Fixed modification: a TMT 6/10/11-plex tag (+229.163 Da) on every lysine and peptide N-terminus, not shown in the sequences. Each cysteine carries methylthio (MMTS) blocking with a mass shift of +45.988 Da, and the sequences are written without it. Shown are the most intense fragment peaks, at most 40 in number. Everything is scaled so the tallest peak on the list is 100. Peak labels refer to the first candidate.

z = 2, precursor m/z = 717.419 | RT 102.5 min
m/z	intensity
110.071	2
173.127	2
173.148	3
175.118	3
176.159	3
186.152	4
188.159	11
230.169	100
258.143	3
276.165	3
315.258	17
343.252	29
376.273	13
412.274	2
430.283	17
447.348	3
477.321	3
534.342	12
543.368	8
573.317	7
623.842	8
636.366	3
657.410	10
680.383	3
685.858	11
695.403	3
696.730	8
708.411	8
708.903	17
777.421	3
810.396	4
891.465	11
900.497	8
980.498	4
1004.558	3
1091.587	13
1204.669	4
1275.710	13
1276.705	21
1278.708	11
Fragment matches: intact tag at 230.169; a1 at 315.258; b1 at 343.252; y1 at 376.273; b2-H2O at 412.274; b2 at 430.283; y2 at 477.321; y3 at 534.342; b3 at 543.368; b4 at 657.410; precursor-H2O++ at 708.411; precursor-NH3++ at 708.903; y5 at 777.421; y6 at 891.465; b6 at 900.497; y7 at 1004.558; y8 at 1091.587
Matches:
1. LSINNEGTK 99%
Modified residues: only the fixed ones | Calculated monoisotopic mass: 1432.8291 Da | Bond coverage: 7 of 8 | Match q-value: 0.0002 | Observed mass: 1432.823 Da | Order taken from the database: N5-E6

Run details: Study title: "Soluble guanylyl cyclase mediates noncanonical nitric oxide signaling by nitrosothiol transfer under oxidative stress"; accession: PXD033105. Organisms in this study: Mus musculus and Rattus norvegicus. Proteins digested with trypsin, TMT 10-plex labelled, pooled, high-pH RP fractionated; biotinylated (formerly S-nitrosated) peptides enriched by avidin affinity; nano-LC C18 on Orbitrap, data-dependent CID MS/MS. Enzyme used for proteolysis: trypsin. Run on Q Exactive HF.